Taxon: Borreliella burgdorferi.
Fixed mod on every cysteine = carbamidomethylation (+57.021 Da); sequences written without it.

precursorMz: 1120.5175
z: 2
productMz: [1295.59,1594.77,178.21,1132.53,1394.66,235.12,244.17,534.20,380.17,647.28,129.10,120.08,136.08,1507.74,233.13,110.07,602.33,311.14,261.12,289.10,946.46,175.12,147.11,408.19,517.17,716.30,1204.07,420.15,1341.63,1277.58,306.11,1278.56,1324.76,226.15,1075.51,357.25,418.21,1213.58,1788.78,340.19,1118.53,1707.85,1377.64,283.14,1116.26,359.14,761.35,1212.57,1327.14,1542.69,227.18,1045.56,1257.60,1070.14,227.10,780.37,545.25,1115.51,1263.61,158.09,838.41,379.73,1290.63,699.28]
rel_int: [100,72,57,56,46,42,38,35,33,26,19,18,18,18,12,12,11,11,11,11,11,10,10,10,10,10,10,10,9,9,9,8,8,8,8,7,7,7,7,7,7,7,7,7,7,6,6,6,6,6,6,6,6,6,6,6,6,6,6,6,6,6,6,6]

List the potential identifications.
(ac)-DFNNISLVYGENTEAIQDR
Conf.: high, 90%
Could also be: -

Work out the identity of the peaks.
F immonium 120.08, Y immonium 136.08, y1-NH3 158.09, y1 175.12, y3 418.21, y5 602.33, y8 946.46, y9 1075.51, y10-NH3 1115.51, y10 1132.53, b11-NH3 1277.58, y11-NH3 1278.56, y11 1295.59, y12-NH3 1377.64, y12 1394.66, y13 1507.74, y14 1594.77, y15 1707.85

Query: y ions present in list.
y1, y3, y5, y8, y9, y10, y11, y12, y13, y14 and y15.